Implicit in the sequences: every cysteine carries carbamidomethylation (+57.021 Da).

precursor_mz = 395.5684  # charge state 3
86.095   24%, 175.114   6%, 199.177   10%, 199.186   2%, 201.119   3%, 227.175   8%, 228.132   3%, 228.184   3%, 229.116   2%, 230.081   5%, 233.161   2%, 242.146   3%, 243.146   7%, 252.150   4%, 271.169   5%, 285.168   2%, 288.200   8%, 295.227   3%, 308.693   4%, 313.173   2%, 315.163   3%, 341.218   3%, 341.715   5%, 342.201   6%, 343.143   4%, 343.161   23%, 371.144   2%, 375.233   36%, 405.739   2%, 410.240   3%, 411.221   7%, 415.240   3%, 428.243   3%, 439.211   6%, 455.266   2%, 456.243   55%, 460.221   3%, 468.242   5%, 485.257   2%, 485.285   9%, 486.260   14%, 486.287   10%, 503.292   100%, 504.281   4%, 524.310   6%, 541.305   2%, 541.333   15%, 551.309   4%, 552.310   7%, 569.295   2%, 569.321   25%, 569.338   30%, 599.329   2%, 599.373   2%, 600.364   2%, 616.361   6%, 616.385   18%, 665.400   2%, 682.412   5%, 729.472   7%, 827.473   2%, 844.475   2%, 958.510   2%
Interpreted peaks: y2 +LR at 288.200 | y3 +S at 375.233 | y4 +Q at 503.292 | y4++ at 252.150 | y5 +L at 616.385 | y5++ at 308.693 | y6 +L at 729.472 | y7 +D at 844.475 | b2 +II at 227.175 | b3 +N at 341.218 | b4 +D at 456.243 | b5 +L at 569.338 | b6 +L at 682.412 | y4-H2O at 485.285 | y4-NH3 at 486.260 | y4-H2O++ at 243.146 | y7-NH3 at 827.473 | b4-NH3 at 439.211 | b5-H2O at 551.309 | b5-NH3 at 552.310 | a2 at 199.177 | a5 at 541.333 | internal IN at 228.132 | internal DL at 229.116 | internal DLL at 342.201 | internal IND at 343.161 | Imm-L/I at 86.095
Candidate: IINDLLQSLR
Match probability: 99%
Calculated monoisotopic mass: 1183.6925 Da
Explained intensity: 74%
Bond coverage: 7 of 9
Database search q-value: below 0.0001
Protein match: Far upstream element-binding protein 2 (KHSRP, Q92945)

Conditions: Species sampled: Homo sapiens. Conditions of this sample: strain: 585A1 induced pluripotent stem cell line; material: cells. Digested with trypsin. Instrument of acquisition: TripleTOF 5600.